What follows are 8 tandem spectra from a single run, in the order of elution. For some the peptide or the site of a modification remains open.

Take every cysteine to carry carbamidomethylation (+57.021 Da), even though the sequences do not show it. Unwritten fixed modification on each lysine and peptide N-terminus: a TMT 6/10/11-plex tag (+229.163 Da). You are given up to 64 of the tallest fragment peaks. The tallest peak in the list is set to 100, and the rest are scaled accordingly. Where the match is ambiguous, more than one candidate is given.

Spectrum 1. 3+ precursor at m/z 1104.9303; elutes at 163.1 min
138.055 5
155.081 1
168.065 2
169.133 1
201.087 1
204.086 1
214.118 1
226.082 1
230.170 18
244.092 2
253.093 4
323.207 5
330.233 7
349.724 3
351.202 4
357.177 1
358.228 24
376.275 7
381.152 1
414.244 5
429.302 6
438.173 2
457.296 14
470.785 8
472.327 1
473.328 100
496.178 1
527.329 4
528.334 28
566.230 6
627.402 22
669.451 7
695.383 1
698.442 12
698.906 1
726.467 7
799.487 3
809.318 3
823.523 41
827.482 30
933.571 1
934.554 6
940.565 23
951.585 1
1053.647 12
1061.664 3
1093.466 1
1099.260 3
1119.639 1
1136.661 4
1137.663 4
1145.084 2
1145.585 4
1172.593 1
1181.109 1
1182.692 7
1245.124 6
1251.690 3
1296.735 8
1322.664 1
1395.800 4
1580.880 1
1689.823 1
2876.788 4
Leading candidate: QVAVAELLENVGQVN(deam)EHDGGAQPGPVPK via the M+1 peak
Chance of being right: 65%
Next best: QVAVAELLENVGQVNEHDGGAQPGPVPK via the M+2 peak (confidence 20%)
Annotation, taking the likeliest candidate:
138.055 5 ?
155.081 1 int(PG)
168.065 2 ?
169.133 1 ?
201.087 1 int(AE)
204.086 1 ?
214.118 1 int(NV)
226.082 1 int(EN-H2O)
230.170 18 tag ion
244.092 2 int(EN)
253.093 4 int(HD)
323.207 5 ?
330.233 7 a1
349.724 3 ?
351.202 4 int(PGPV)
357.177 1 int(LEN)
358.228 24 b1
376.275 7 y1
381.152 1 ?
414.244 5 ?
429.302 6 a2
438.173 2 ?
457.296 14 b2
470.785 8 ?
472.327 1 ?
473.328 100 y2
496.178 1 ?
527.329 4 ?
528.334 28 b3
566.230 6 ?
627.402 22 b4
669.451 7 y4
695.383 1 ?
698.442 12 b5
698.906 1 ?
726.467 7 y5
799.487 3 a6
809.318 3 ?
823.523 41 y6
827.482 30 b6
933.571 1 ?
934.554 6 y7-NH3
940.565 23 b7
951.585 1 y7
1053.647 12 b8
1061.664 3 ?
1093.466 1 ?
1099.260 3 ?
1119.639 1 y10-NH3
1136.661 4 y10
1137.663 4 y10 isotope
1145.084 2 ?
1145.585 4 b20^2
1172.593 1 b21-NH3^2
1181.109 1 ?
1182.692 7 b9
1245.124 6 b22^2
1251.690 3 y11
1296.735 8 b10
1322.664 1 ?
1395.800 4 b11
1580.880 1 b13
1689.823 1 ?
2876.788 4 ?

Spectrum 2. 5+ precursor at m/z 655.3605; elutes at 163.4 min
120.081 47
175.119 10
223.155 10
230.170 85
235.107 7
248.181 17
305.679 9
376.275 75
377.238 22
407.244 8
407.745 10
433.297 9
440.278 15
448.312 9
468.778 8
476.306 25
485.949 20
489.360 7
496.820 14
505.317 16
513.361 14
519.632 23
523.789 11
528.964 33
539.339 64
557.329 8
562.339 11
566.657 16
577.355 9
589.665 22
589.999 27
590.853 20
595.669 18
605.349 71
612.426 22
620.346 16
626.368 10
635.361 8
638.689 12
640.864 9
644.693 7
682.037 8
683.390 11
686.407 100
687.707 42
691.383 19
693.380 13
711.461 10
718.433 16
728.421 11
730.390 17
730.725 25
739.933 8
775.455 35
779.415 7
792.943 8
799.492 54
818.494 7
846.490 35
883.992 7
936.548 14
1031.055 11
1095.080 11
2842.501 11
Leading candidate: FVEIGAHKDELSFEQFHLFYK via the M+1 peak
Chance of being right: 99%
Next best: n/a
Annotation:
120.081 47 F immonium
175.119 10 ?
223.155 10 ?
230.170 85 tag ion
235.107 7 int(SF)
248.181 17 ?
305.679 9 ?
376.275 75 y1
377.238 22 b1
407.244 8 ?
407.745 10 ?
433.297 9 ?
440.278 15 ?
448.312 9 a2
468.778 8 y5^2
476.306 25 b2
485.949 20 b9^3
489.360 7 ?
496.820 14 ?
505.317 16 ?
513.361 14 ?
519.632 23 ?
523.789 11 ?
528.964 33 b10^3
539.339 64 y2
557.329 8 ?
562.339 11 ?
566.657 16 b11^3
577.355 9 a3
589.665 22 ?
589.999 27 ?
590.853 20 ?
595.669 18 b12^3
605.349 71 b3
612.426 22 ?
620.346 16 ?
626.368 10 ?
635.361 8 ?
638.689 12 ?
640.864 9 ?
644.693 7 b13^3
682.037 8 ?
683.390 11 ?
686.407 100 y3
687.707 42 b14^3
691.383 19 ?
693.380 13 ?
711.461 10 ?
718.433 16 b4
728.421 11 b9^2
730.390 17 b15^3
730.725 25 b15^3 isotope
739.933 8 ?
775.455 35 b5
779.415 7 b16^3
792.943 8 b10^2
799.492 54 y4
818.494 7 a6
846.490 35 b6
883.992 7 b12-H2O^2
936.548 14 y5
1031.055 11 b14^2
1095.080 11 b15^2
2842.501 11 ?

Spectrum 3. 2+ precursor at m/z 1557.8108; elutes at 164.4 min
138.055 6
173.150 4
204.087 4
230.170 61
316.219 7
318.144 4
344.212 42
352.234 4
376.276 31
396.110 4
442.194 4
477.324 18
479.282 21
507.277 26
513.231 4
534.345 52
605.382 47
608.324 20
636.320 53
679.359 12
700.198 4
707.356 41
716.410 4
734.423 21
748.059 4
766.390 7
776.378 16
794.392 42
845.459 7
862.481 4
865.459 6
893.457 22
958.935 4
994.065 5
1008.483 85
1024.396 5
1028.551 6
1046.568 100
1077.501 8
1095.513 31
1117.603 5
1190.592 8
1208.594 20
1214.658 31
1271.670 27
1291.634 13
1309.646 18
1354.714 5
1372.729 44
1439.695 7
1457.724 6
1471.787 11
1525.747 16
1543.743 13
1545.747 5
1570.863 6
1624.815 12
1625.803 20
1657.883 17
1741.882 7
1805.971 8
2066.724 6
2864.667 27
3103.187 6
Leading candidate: NYEASVDSLTFSVVTGPAPSQEAGTK via the M+1 peak
Chance of being right: 99%
Next best: n/a
Annotation:
138.055 6 ?
173.150 4 ?
204.087 4 ?
230.170 61 tag ion
316.219 7 a1
318.144 4 ?
344.212 42 b1
352.234 4 ?
376.276 31 y1
396.110 4 ?
442.194 4 int(PSQE)
477.324 18 y2
479.282 21 a2
507.277 26 b2
513.231 4 int(PSQEA)
534.345 52 y3
605.382 47 y4
608.324 20 a3
636.320 53 b3
679.359 12 a4
700.198 4 ?
707.356 41 b4
716.410 4 y5-H2O
734.423 21 y5
748.059 4 ?
766.390 7 a5
776.378 16 b5-H2O
794.392 42 b5
845.459 7 y6-NH3
862.481 4 y6
865.459 6 a6
893.457 22 b6
958.935 4 ?
994.065 5 ?
1008.483 85 b7
1024.396 5 ?
1028.551 6 y8-H2O
1046.568 100 y8
1077.501 8 b8-H2O
1095.513 31 b8
1117.603 5 y9
1190.592 8 b9-H2O
1208.594 20 b9
1214.658 31 y10
1271.670 27 y11
1291.634 13 b10-H2O
1309.646 18 b10
1354.714 5 y12-H2O
1372.729 44 y12
1439.695 7 b11-NH3
1457.724 6 ?
1471.787 11 y13
1525.747 16 b12-H2O
1543.743 13 b12
1545.747 5 ?
1570.863 6 y14
1624.815 12 b13-H2O
1625.803 20 b13-NH3
1657.883 17 y15
1741.882 7 b14
1805.971 8 ?
2066.724 6 ?
2864.667 27 ?
3103.187 6 ?

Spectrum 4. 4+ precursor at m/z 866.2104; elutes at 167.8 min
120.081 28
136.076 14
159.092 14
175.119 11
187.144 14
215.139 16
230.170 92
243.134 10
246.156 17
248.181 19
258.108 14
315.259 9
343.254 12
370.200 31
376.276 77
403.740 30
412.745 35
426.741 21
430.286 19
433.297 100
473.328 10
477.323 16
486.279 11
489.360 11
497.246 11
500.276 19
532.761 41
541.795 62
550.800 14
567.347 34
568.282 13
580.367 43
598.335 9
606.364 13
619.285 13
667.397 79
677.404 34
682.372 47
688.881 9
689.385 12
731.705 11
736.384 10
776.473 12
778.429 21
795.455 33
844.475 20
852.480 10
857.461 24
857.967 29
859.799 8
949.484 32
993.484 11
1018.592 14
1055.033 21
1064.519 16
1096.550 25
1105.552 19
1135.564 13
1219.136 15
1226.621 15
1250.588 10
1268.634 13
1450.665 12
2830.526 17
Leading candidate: LSHN(deam)GIFTLYSYRDPNTIETLQSFGK via the M+1 peak
Chance of being right: 90%
Next best: n/a
Annotation:
120.081 28 F immonium
136.076 14 Y immonium
159.092 14 ?
175.119 11 ?
187.144 14 int(TL-CO)
215.139 16 int(TL)
230.170 92 tag ion
243.134 10 int(IE)
246.156 17 ?
248.181 19 ?
258.108 14 ?
315.259 9 a1
343.254 12 b1
370.200 31 b5^2
376.276 77 y1
403.740 30 ?
412.745 35 ?
426.741 21 b6^2
430.286 19 b2
433.297 100 y2
473.328 10 ?
477.323 16 ?
486.279 11 ?
489.360 11 ?
497.246 11 ?
500.276 19 b7^2
532.761 41 ?
541.795 62 b8-H2O^2
550.800 14 b8^2
567.347 34 b3
568.282 13 ?
580.367 43 y3
598.335 9 b9-H2O^2
606.364 13 ?
619.285 13 ?
667.397 79 y4
677.404 34 ?
682.372 47 b4
688.881 9 ?
689.385 12 ?
731.705 11 ?
736.384 10 ?
776.473 12 ?
778.429 21 y5-NH3
795.455 33 y5
844.475 20 ?
852.480 10 b6
857.461 24 ?
857.967 29 ?
859.799 8 ?
949.484 32 b14^2
993.484 11 ?
1018.592 14 ?
1055.033 21 b16^2
1064.519 16 ?
1096.550 25 b17-H2O^2
1105.552 19 b17^2
1135.564 13 ?
1219.136 15 ?
1226.621 15 b19^2
1250.588 10 ?
1268.634 13 b20-NH3^2
1450.665 12 ?
2830.526 17 ?

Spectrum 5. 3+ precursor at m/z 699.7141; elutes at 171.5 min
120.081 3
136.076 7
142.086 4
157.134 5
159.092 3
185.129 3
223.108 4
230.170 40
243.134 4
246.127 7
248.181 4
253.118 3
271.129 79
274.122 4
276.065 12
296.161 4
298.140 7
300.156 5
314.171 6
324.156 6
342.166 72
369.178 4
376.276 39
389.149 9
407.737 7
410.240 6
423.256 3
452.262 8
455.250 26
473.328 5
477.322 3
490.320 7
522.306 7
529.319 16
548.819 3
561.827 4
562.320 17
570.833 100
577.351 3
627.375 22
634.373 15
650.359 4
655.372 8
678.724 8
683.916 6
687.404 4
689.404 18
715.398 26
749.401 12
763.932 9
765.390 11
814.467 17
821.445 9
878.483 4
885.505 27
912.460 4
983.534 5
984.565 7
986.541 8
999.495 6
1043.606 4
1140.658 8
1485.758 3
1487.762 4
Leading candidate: GLEWVAVISYDGSNK via the M+1 peak
Chance of being right: 90%
Next best: n/a
Annotation:
120.081 3 ?
136.076 7 Y immonium
142.086 4 ?
157.134 5 ?
159.092 3 W immonium
185.129 3 ?
223.108 4 ?
230.170 40 tag ion
243.134 4 ?
246.127 7 ?
248.181 4 ?
253.118 3 ?
271.129 79 ?
274.122 4 ?
276.065 12 ?
296.161 4 ?
298.140 7 ?
300.156 5 ?
314.171 6 ?
324.156 6 ?
342.166 72 ?
369.178 4 ?
376.276 39 y1
389.149 9 ?
407.737 7 ?
410.240 6 ?
423.256 3 ?
452.262 8 ?
455.250 26 ?
473.328 5 ?
477.322 3 ?
490.320 7 y2
522.306 7 ?
529.319 16 b3
548.819 3 ?
561.827 4 ?
562.320 17 ?
570.833 100 ?
577.351 3 y3
627.375 22 ?
634.373 15 y4
650.359 4 ?
655.372 8 ?
678.724 8 ?
683.916 6 ?
687.404 4 a4
689.404 18 ?
715.398 26 b4
749.401 12 y5
763.932 9 ?
765.390 11 ?
814.467 17 b5
821.445 9 ?
878.483 4 ?
885.505 27 b6
912.460 4 y6
983.534 5 ?
984.565 7 b7
986.541 8 ?
999.495 6 y7
1043.606 4 ?
1140.658 8 ?
1485.758 3 ?
1487.762 4 ?

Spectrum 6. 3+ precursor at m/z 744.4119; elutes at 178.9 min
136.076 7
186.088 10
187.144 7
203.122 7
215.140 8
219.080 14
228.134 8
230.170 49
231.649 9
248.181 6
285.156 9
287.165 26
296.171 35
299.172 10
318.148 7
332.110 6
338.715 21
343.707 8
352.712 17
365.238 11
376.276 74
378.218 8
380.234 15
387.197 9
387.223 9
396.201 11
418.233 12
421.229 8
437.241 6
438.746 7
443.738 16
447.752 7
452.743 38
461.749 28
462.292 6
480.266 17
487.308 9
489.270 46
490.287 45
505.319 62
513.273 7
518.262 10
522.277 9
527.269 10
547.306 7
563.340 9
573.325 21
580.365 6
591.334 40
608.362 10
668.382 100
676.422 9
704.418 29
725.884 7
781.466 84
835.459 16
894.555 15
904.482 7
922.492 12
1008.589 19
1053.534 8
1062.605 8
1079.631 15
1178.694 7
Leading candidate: PYTLMSMVANLLYEK
Chance of being right: 99%
Next best: n/a
Annotation:
136.076 7 Y immonium
186.088 10 int(AN)
187.144 7 int(TL-CO)
203.122 7 ?
215.140 8 int(TL)
219.080 14 int(MS)
228.134 8 int(NL)
230.170 49 tag ion
231.649 9 ?
248.181 6 ?
285.156 9 int(VAN)
287.165 26 ?
296.171 35 ?
299.172 10 int(ANL)
318.148 7 int(SMV)
332.110 6 ?
338.715 21 ?
343.707 8 ?
352.712 17 ?
365.238 11 ?
376.276 74 y1
378.218 8 ?
380.234 15 ?
387.197 9 ?
387.223 9 ?
396.201 11 ?
418.233 12 ?
421.229 8 ?
437.241 6 ?
438.746 7 ?
443.738 16 ?
447.752 7 ?
452.743 38 ?
461.749 28 ?
462.292 6 a2
480.266 17 ?
487.308 9 y2-H2O
489.270 46 ?
490.287 45 b2
505.319 62 y2
513.273 7 ?
518.262 10 ?
522.277 9 ?
527.269 10 ?
547.306 7 ?
563.340 9 a3
573.325 21 b3-H2O
580.365 6 ?
591.334 40 b3
608.362 10 ?
668.382 100 y3
676.422 9 a4
704.418 29 b4
725.884 7 ?
781.466 84 y4
835.459 16 b5
894.555 15 y5
904.482 7 b6-H2O
922.492 12 b6
1008.589 19 y6
1053.534 8 b7
1062.605 8 y7-NH3
1079.631 15 y7
1178.694 7 y8

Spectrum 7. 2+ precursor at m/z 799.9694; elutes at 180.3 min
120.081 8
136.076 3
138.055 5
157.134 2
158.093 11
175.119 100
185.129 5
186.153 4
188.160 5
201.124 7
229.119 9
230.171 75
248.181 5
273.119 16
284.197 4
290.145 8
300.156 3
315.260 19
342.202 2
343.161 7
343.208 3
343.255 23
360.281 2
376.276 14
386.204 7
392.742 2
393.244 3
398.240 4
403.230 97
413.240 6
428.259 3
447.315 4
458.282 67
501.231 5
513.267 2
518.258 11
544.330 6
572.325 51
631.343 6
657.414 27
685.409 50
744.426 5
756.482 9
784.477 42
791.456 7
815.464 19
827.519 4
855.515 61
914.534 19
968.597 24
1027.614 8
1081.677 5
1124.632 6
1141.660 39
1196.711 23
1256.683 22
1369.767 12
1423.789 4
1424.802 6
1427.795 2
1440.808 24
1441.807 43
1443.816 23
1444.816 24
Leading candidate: LDNLVAILDIN(deam)R
Chance of being right: 99%
Next best: n/a
Annotation:
120.081 8 ?
136.076 3 ?
138.055 5 ?
157.134 2 int(AI-CO)
158.093 11 y1-NH3
175.119 100 y1
185.129 5 int(AI)
186.153 4 ?
188.160 5 ?
201.124 7 int(LD-CO)
229.119 9 int(LD)
230.171 75 tag ion
248.181 5 ?
273.119 16 y2-NH3
284.197 4 int(LVA)
290.145 8 y2
300.156 3 ?
315.260 19 a1
342.202 2 int(ILD)
343.161 7 int(DNL)
343.208 3 ?
343.255 23 b1
360.281 2 ?
376.276 14 ?
386.204 7 y3-NH3
392.742 2 ?
393.244 3 ?
398.240 4 int(NLVA)
403.230 97 y3
413.240 6 int(AILD)
428.259 3 ?
447.315 4 ?
458.282 67 b2
501.231 5 y4-NH3
513.267 2 ?
518.258 11 y4
544.330 6 a3
572.325 51 b3
631.343 6 y5
657.414 27 a4
685.409 50 b4
744.426 5 y6
756.482 9 a5
784.477 42 b5
791.456 7 precursor-NH3^2
815.464 19 y7
827.519 4 a6
855.515 61 b6
914.534 19 y8
968.597 24 b7
1027.614 8 y9
1081.677 5 b8
1124.632 6 y10-NH3
1141.660 39 y10
1196.711 23 b9
1256.683 22 y11
1369.767 12 ?
1423.789 4 ?
1424.802 6 ?
1427.795 2 ?
1440.808 24 ?
1441.807 43 ?
1443.816 23 ?
1444.816 24 ?

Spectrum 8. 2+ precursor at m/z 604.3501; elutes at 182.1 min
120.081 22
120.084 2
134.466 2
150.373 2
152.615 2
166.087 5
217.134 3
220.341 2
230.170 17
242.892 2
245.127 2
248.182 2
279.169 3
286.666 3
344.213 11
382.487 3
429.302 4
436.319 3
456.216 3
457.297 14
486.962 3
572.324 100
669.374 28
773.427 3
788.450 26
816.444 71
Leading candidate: NLDPFLLF
Chance of being right: 99%
Next best: n/a
Annotation:
120.081 22 F immonium
120.084 2 ?
134.466 2 ?
150.373 2 ?
152.615 2 ?
166.087 5 y1
217.134 3 int(PF-CO)
220.341 2 ?
230.170 17 tag ion
242.892 2 ?
245.127 2 int(PF)
248.182 2 ?
279.169 3 y2
286.666 3 ?
344.213 11 b1
382.487 3 ?
429.302 4 a2
436.319 3 ?
456.216 3 ?
457.297 14 b2
486.962 3 ?
572.324 100 b3
669.374 28 b4
773.427 3 ?
788.450 26 a5
816.444 71 b5

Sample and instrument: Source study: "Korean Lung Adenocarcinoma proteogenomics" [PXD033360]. Sample species: Homo sapiens. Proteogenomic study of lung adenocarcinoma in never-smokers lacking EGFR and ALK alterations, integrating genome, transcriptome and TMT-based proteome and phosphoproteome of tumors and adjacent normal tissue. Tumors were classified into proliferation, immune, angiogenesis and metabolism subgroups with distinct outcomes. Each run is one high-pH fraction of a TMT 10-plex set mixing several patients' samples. Conditions of this sample: material: lung tissue; clinical group: never-smoker lung adenocarcinoma without EGFR or ALK alteration; extract: tryptic peptides, high-pH reversed-phase fraction, global proteome; fraction: 14. Proteolysis: trypsin. Precursors were fragmented using HCD; instrument: Q Exactive.